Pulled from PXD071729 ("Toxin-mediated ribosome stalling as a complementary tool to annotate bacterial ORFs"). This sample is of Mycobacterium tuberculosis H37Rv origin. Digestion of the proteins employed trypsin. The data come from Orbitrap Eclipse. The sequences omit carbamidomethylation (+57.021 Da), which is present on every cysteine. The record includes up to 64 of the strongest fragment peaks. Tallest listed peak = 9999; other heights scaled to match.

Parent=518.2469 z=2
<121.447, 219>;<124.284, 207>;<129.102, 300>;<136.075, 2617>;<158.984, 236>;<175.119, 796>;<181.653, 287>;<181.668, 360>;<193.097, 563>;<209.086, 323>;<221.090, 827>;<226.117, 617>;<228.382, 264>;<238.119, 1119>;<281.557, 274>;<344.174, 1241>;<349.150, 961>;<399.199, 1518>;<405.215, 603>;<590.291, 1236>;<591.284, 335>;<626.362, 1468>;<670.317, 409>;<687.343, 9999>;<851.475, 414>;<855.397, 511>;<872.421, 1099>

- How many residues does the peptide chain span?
  9 amino acid residues.

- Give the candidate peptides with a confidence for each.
  YGQPGQTER
Estimated probability: 99%
Could also be: n/a

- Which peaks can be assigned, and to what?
  136.08 immonium Y
175.12 y1
193.10 a2
221.09 b2
226.12 internal-QP
344.17 y6++
349.15 b3
399.20 y7-H2O++
590.29 y5
670.32 y6-NH3
687.34 y6
855.40 y8-NH3
872.42 y8